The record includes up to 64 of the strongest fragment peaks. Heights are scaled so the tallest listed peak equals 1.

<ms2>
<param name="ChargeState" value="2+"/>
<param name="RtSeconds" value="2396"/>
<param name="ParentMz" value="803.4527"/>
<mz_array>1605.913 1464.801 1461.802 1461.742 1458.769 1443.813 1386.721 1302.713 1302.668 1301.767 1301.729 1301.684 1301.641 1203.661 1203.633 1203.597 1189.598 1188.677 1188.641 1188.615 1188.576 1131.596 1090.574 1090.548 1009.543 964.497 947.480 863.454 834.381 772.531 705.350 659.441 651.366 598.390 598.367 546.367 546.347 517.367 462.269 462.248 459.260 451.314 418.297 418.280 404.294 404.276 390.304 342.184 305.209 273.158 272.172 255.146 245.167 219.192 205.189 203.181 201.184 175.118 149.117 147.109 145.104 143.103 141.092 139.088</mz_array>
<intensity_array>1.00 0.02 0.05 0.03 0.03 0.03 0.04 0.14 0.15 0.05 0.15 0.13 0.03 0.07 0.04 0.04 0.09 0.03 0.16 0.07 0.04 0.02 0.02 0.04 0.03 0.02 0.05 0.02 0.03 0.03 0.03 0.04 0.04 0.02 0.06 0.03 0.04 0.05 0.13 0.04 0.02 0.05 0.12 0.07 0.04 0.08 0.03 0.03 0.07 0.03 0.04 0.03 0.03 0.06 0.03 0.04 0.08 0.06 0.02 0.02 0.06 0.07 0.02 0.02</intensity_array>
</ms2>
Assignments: y1 at 175.118, y4 at 462.269, y6 at 705.350, y7 at 834.381, y8 at 947.480, y10 at 1131.596, y11 at 1188.615, b1 at 418.297, b3 at 546.347, b4 at 659.441, b5 at 772.531, a1 at 390.304, precursor at 1605.913, intact tag at 305.209
Putative IDs:
1. (itraq8)-IGALLEQDSVTR | 0.99
Modifications: an iTRAQ 8-plex tag on the N-terminus | Formula: C62[13C]7H120N19[15N]O23 | Error: -8.2 ppm | Explained intensity: 40% | Bond coverage: 8 of 11 | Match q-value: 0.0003 | Residues the ladder does not order: Q7-D8, S9-T11

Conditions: The sample was obtained from Felis catus. Sample conditions: time: 7 days post-infection. The proteins were cleaved with trypsin. Acquired on TripleTOF 5600.